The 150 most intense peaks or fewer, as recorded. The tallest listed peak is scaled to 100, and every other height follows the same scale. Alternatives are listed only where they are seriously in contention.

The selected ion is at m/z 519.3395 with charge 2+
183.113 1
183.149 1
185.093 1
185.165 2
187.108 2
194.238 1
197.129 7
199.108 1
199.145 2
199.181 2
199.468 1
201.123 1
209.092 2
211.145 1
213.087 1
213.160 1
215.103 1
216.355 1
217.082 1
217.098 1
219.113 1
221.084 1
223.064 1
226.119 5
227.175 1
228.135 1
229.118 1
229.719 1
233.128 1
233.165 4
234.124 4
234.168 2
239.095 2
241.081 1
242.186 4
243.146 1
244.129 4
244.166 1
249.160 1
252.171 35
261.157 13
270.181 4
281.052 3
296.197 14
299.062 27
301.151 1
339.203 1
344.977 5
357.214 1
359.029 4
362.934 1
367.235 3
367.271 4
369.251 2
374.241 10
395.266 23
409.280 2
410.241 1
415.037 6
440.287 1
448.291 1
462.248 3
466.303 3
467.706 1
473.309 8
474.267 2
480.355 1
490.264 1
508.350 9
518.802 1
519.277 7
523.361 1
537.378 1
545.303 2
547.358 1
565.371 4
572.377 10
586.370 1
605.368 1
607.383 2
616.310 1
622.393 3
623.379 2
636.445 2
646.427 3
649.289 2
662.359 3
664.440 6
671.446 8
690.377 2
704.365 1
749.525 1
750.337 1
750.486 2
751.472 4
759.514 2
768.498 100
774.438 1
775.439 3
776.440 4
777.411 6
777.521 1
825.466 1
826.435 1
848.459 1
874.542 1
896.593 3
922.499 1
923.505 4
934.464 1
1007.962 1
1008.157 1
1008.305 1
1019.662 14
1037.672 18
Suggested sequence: [Formyl]-IKPVVVINK [0.90]
Molecular formula: C49H88N12O12
Monoisotopic mass: 1036.6645 Da
Precursor mass error: -0.0 ppm
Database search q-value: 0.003
Organism: Saccharomyces cerevisiae
Matched peaks: 261.157 y2 +NK, 374.241 y3 +I, 473.309 y4 +V, 572.377 y5 +V, 671.446 y6 +V, 768.498 y7 +P, 896.593 y8 +K, 270.181 b2 +[Formyl]-IK, 367.235 b3 +P, 466.303 b4 +V, 565.371 b5 +V, 664.440 b6 +V, 777.521 b7 +I, 243.146 y2-H2O, 244.129 y2-NH3, 357.214 y3-NH3, 751.472 y7-NH3, 440.287 y8-NH3 2+, 252.171 b2-H2O, 448.291 b4-H2O, 547.358 b5-H2O, 646.427 b6-H2O, 759.514 b7-H2O, 874.542 b8-NH3, 242.186 a2, 537.378 a5, 636.445 a6, 749.525 a7, 1037.672 parent, 185.165 int(VI-CO), 197.129 int(PV), 199.145 int(VV), 213.160 int(VI), 228.135 int(IN), 296.197 int(PVV), 395.266 int(PVVV), 508.350 int(PVVVI), 622.393 int(PVVVIN)

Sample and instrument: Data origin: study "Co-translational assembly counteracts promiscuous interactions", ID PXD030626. The sample derives from Saccharomyces cerevisiae. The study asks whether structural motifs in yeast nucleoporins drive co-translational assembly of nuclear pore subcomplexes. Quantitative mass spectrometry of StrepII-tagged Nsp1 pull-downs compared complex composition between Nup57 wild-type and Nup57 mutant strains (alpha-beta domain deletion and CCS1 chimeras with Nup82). The sample: material: affinity pull-down eluate. Protease used: trypsin. Which instrument? Orbitrap Fusion Lumos. The software merged each recognised isotope cluster into one peak at charge 1.